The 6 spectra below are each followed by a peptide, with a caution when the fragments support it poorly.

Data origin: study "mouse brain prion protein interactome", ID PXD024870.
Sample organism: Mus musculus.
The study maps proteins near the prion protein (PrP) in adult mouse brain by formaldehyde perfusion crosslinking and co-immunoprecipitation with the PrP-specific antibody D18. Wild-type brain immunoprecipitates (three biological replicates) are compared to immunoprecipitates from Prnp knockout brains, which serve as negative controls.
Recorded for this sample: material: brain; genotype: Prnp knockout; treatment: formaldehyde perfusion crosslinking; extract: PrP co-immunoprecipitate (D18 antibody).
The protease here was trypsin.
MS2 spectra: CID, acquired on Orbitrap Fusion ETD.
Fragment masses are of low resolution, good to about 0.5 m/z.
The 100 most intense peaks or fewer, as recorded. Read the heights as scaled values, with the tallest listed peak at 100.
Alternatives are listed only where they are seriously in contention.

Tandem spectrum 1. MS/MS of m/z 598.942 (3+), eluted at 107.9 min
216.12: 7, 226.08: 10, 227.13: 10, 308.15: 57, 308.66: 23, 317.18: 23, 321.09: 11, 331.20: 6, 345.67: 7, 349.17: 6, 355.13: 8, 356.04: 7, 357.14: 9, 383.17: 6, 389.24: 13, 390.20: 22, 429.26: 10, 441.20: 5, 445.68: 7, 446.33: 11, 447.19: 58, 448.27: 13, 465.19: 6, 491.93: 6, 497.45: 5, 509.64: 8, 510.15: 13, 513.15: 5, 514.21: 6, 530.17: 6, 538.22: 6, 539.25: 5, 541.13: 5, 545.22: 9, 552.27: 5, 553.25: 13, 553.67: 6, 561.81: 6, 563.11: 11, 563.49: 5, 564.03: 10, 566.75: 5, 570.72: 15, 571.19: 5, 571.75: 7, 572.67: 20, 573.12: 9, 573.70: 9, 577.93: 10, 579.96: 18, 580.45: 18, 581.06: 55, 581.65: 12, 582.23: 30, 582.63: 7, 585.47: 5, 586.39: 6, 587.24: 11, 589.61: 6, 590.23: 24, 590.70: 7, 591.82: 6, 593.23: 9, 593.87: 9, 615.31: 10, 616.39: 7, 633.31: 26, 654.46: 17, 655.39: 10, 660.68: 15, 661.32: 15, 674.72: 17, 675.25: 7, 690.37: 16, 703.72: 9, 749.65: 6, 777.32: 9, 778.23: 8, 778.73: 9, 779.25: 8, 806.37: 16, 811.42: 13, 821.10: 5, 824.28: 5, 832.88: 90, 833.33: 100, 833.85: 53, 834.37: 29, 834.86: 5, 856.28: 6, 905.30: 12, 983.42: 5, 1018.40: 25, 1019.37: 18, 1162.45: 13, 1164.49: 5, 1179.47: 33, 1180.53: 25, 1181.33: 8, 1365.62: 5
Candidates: none found

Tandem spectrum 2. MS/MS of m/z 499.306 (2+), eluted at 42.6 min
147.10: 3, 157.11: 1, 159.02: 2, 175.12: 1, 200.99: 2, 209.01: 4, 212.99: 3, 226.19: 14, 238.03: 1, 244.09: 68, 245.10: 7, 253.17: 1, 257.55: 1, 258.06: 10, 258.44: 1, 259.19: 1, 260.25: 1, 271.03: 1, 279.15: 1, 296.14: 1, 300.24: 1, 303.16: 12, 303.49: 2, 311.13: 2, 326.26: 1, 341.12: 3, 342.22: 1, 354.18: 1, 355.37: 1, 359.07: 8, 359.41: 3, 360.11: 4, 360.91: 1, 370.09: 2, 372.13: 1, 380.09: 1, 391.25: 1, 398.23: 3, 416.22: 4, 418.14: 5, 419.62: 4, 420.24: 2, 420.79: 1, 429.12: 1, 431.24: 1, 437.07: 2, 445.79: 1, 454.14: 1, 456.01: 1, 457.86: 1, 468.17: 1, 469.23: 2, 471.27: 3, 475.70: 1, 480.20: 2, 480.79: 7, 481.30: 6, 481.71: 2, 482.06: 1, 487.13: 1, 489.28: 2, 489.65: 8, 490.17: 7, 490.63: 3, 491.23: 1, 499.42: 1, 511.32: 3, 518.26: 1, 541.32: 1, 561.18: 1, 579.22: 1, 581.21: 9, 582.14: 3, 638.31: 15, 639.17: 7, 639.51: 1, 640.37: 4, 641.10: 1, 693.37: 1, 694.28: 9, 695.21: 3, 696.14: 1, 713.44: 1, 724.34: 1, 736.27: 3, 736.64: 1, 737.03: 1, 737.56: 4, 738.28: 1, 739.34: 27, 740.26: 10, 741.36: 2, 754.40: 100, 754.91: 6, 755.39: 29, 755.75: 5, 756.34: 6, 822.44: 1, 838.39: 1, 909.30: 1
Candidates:
1) VGQLLKDPK | fairly confident
Order taken from the database: V1-L4
Peak labels:
y1	147.10
y2-H2O	226.19
y2	244.09
y3-H2O	341.12
y3	359.07
b4	398.23
b5	511.32
b7-H2O	736.27
b7	754.40

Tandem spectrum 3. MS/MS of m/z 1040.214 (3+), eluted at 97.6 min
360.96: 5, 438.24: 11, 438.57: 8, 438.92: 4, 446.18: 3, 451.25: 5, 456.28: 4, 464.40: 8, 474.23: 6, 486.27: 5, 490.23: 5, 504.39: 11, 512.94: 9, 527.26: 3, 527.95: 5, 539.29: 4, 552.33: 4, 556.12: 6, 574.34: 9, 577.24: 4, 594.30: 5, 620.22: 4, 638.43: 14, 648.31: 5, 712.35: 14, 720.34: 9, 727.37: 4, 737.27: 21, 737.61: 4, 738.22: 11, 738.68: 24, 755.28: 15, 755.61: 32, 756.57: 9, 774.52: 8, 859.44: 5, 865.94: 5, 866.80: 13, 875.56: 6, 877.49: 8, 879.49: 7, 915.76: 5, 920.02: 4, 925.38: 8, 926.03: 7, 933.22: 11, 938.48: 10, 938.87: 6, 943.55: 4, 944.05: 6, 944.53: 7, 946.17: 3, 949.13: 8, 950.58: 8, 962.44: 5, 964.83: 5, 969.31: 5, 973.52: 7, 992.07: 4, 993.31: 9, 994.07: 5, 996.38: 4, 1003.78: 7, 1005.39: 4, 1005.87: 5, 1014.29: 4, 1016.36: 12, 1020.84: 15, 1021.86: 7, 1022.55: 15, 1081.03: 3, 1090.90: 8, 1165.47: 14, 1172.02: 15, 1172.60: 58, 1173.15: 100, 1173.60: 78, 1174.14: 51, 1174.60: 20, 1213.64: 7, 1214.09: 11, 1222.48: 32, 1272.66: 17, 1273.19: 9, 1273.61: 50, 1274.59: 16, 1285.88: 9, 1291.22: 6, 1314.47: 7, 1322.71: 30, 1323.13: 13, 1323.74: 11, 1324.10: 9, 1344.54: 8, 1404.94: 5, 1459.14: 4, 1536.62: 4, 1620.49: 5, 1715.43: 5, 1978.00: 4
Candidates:
1) LTGADGTPPGFLLKALIGM(ox)TAGATGAFVGTPAE | tentative
Peak labels:
y5-H2O	456.28
y5	474.23
y7	720.34
b11	1014.29
b13-H2O	1222.48
b27++	1273.61
b28++	1323.13

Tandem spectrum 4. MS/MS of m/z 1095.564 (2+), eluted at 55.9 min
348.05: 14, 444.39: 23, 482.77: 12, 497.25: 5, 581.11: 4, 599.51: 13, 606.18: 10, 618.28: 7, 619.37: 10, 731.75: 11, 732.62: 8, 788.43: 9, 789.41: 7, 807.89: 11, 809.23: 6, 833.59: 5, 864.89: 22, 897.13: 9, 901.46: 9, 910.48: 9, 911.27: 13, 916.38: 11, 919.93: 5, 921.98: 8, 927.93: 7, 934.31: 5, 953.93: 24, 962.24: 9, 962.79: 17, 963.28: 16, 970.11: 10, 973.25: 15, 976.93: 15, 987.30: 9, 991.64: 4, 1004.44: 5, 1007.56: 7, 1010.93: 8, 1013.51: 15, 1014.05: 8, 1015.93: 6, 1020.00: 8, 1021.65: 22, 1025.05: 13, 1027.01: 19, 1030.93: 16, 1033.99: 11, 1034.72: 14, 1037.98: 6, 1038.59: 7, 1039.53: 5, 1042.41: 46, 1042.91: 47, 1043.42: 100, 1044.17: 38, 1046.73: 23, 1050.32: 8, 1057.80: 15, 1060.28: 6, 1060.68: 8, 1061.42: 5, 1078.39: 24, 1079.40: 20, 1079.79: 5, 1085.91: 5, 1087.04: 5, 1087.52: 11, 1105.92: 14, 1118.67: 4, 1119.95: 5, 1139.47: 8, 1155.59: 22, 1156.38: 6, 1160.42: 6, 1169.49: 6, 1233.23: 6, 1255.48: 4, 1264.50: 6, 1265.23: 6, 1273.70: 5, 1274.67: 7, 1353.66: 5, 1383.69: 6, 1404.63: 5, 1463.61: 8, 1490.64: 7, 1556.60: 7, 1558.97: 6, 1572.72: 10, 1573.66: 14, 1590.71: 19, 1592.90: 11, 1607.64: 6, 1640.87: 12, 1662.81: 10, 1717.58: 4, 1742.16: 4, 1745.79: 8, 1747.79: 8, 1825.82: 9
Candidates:
1) SIFRNIGAGVMQIAISQDNR | fairly confident
Order taken from the database: S1-F3, R4-N5, I6-G7, A8-M11, Q12-I15, S16-R20
Peak labels:
b3	348.05
b5	618.28
y5	619.37
b7	788.43
y8 or b9	916.38
y17++	921.98
y19-H2O++	1043.42
y9	1044.17
a11	1118.67
y15	1572.72
b16-H2O	1640.87

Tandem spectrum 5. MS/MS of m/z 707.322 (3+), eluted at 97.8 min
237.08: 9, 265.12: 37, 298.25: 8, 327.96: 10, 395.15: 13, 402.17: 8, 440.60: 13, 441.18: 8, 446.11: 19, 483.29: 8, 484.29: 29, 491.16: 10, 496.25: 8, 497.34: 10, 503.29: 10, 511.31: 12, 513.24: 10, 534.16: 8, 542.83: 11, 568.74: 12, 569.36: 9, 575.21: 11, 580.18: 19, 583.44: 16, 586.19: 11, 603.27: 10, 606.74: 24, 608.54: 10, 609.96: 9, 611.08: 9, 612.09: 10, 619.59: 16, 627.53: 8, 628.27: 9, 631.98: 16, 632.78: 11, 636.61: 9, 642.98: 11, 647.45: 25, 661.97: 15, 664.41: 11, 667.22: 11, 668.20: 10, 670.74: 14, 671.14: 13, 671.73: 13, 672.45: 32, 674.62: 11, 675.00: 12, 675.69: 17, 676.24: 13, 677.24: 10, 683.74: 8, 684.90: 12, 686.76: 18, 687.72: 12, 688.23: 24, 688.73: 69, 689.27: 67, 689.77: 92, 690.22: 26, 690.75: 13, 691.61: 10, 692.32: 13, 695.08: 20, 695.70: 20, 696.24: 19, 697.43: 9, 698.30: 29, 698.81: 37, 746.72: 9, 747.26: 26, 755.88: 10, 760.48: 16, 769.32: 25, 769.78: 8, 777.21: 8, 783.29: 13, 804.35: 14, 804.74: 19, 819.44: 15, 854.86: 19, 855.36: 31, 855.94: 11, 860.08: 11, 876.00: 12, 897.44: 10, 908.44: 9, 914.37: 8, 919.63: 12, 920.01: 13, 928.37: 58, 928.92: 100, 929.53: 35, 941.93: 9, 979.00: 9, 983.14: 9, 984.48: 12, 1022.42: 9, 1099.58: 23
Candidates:
1) YTFTDYNMDWVKQSHGK | fairly confident
Order taken from the database: Y1-T2, Y6-N7, D9-K17
Peak labels:
a2	237.08
b2	265.12
b4	513.24
y9++	542.83
y10++	608.54
b5	628.27
y7 or b12++	783.29
y13++	804.35
y14++	855.36
y15++	928.92

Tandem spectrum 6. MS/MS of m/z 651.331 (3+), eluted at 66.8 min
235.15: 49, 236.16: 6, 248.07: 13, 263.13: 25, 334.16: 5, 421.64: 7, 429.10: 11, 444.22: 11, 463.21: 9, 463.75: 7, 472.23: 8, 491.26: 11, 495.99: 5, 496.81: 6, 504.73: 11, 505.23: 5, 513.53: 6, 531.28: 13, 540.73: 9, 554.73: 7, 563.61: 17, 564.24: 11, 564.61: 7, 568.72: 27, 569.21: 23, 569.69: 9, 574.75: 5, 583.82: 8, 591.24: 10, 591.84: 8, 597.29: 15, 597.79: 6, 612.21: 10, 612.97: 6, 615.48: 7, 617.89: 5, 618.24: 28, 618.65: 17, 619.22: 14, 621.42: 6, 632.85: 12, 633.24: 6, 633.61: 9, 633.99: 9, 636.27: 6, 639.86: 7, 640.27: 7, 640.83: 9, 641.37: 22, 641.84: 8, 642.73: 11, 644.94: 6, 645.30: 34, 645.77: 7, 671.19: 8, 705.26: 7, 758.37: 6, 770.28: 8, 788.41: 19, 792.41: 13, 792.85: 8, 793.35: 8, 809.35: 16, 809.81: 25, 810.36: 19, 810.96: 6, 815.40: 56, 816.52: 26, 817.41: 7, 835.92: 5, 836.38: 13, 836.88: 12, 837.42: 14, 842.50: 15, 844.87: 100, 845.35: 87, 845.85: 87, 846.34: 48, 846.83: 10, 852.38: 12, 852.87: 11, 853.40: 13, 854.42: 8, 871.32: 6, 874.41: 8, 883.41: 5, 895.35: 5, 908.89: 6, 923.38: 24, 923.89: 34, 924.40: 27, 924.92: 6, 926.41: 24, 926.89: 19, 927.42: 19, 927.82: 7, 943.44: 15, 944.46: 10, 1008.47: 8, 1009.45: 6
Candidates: no peptide assigned